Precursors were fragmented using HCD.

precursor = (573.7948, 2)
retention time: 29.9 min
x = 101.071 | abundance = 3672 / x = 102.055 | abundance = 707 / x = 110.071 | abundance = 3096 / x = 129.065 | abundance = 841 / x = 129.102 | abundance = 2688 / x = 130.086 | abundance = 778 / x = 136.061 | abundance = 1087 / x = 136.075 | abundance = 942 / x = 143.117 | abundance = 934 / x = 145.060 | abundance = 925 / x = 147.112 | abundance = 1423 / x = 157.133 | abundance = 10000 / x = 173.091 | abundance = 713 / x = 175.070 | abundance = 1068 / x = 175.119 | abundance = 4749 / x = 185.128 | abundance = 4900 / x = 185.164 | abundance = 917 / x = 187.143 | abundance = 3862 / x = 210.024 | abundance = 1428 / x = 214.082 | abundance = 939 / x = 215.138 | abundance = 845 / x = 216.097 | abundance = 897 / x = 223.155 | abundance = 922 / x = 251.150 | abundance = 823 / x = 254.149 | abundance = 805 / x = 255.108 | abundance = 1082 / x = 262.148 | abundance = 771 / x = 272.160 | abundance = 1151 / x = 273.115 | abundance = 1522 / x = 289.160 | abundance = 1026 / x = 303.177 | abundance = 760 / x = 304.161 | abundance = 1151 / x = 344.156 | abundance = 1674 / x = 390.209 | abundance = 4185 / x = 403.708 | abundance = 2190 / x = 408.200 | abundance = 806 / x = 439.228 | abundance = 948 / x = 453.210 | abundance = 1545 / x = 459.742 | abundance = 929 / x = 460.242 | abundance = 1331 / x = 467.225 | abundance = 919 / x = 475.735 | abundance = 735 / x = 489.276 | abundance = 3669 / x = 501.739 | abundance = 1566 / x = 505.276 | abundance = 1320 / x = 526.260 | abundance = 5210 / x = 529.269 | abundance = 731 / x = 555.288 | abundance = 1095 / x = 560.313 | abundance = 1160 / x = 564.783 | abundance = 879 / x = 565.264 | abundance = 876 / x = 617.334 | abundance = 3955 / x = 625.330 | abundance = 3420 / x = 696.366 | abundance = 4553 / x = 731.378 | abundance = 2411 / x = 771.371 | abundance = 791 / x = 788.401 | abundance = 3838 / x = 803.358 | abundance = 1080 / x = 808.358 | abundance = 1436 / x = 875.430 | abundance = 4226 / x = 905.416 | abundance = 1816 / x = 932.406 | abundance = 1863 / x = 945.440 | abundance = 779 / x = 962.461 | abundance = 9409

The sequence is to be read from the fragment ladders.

At charge 2+, a precursor m/z of 573.7948 gives a neutral mass of 1145.575 Da.

The y-ion series, read from the C-terminus, with a start of 19.018 (water plus a proton):
y1 175.119: +156.101 = R
y2 303.177: +128.058 = Q
y3 390.209: +87.032 = S
y4 489.276: +99.067 = V
y5 560.313: +71.037 = A
y6 617.334: +57.021 = G
y7 731.378: +114.044 = N
y8 788.401: +57.023 = G
y9 875.430: +87.029 = S
y10 962.461: +87.031 = S
Subtract the last y ion from the whole peptide (MH+): 184.12 = a mass that would fit A + L/I

We read the b series from the N-terminus, starting from a proton (1.007):
b2 185.128: +184.121 = a mass that would fit A + L/I
b3 272.160: +87.032 = S

Reading, N- to C-terminus: [184.121 Da]SSGNGAVSQR (unresolved stretches are given as masses).

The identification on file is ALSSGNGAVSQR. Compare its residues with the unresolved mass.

- AL: calculated 184.121, observed 184.121
Its calculated mass is 1145.579 Da, and the precursor gives 1145.575.

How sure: 0.99
Identified fragments:
ion	m/z
y_1	175.119
y_2	303.177
y_3	390.209
y_4	489.276
y_5	560.313
y_6	617.334
y_7	731.378
y_8	788.401
y_9	875.430
y_10	962.461
b_2	185.128
b_3	272.160
y_8-NH3	771.371
y_10-NH3	945.440
y_11-H2O^2	529.269
b_3-H2O	254.149
a_2	157.133
GA internal	129.065
SG internal	145.060
SS internal	175.070
SQ internal	216.097
imm Q	101.071